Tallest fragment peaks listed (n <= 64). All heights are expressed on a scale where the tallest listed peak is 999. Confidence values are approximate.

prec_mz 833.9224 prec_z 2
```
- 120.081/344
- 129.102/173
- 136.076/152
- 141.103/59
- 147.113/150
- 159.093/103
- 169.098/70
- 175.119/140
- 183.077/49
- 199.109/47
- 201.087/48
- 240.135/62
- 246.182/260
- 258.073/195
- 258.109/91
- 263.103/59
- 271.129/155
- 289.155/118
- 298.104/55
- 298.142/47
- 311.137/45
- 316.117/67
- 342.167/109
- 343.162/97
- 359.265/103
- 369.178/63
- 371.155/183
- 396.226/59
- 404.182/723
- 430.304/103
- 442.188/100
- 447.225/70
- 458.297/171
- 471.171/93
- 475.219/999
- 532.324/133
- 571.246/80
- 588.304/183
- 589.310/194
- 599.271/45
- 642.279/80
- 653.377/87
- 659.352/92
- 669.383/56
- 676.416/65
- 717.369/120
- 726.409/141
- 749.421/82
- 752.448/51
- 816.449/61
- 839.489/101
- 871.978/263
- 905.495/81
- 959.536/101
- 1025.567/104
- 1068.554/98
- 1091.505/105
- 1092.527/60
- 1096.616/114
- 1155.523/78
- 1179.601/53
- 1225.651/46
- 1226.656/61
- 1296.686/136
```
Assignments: 175.119: y1 +R, 532.324: y4 +PIF, 669.383: y5 +H, 726.409: y6 +G, 839.489: y7 +L, 1025.567: y8 +W, 1096.616: y9 +A, 1225.651: y10 +E, 1296.686: y11 +A, 258.073: b3 +[Formyl]-GDG, 371.155: b4 +I, 442.188: b5 +A, 642.279: b7 +EA, 343.162: a4, 120.081: imm F, 159.093: imm W, 1226.656: y10 13C
Ranking:
1. [Formyl]-GDGIAEAWLGHPIFR (0.85)
2. none of these (0.15)
Modifications: formylation on the N-terminus; Formula: C77H111N21O21; Monoisotopic mass: 1665.8263 Da; Precursor mass error: +2.3 ppm; Explained intensity: 26%; Observed mass: 1665.830 Da; Order taken from the database: G1-G3, P12-F14

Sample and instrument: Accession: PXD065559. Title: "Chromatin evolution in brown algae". Experimental condition: organism: Undaria pinnatifida; medium: Provasoli enriched seawater; extract: acid-extracted histones, in-gel trypsin digest; method: Orbitrap Astral, data-dependent acquisition. Cleavage enzyme: trypsin. Precursor fragmentation: HCD.